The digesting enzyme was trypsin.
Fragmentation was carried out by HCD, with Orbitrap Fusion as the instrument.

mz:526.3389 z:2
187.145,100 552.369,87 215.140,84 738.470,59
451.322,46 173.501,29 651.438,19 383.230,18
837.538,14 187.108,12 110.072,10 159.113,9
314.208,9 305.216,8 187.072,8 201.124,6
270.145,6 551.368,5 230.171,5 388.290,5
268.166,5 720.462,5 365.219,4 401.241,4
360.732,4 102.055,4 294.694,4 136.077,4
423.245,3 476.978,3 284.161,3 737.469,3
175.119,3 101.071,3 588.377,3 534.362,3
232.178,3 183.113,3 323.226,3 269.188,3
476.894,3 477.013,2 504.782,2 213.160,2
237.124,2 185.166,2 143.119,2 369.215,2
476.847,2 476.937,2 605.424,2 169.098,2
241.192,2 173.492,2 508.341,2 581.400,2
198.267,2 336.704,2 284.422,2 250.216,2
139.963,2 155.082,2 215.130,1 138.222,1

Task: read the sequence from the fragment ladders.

For the precursor at m/z 526.3389 in charge state 2+, the neutral mass is 1050.663 Da.

y-ion series, C-terminus onward, starting at 19.018 (water plus a proton):
y1 451.322: +432.304 = K(+304.21)
y2 552.369: +101.047 = T
y3 651.438: +99.069 = V
y4 738.470: +87.032 = S
y5 837.538: +99.068 = V
MH+ minus the last y ion: 214.13 = maybe L/I + T; order not shown

b ladder, starting at 1.007 for a proton, read from the N-terminus:
b2 215.140: +214.133 = maybe L/I + T; order not shown
b3 314.208: +99.068 = V
b4 401.241: +87.033 = S
Delta (MH+ - H2O - last b): 632.42 = an unresolved gap

That gives [214.133 Da]VSVTK[+304.2071]; these steps do not settle the rest.

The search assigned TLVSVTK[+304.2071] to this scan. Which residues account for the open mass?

214.133 = TL (calculated 214.132)
The whole peptide comes to 1050.661 Da, against 1050.663 measured.

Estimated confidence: 98%
Fragment assignments: 451.32 is y1; 552.37 is y2; 651.44 is y3; 738.47 is y4; 837.54 is y5; 215.14 is b2; 314.21 is b3; 401.24 is b4; 534.36 is y2-H2O; 720.46 is y4-H2O; 360.73 is y4-H2O++; 383.23 is b4-H2O; 187.15 is a2; 159.11 is int(VS-CO); 169.10 is int(VS-H2O); 183.11 is int(VT-H2O); 185.17 is int(LV-CO); 187.11 is int(VS); 201.12 is int(VT); 213.16 is int(LV); 305.22 is intact tag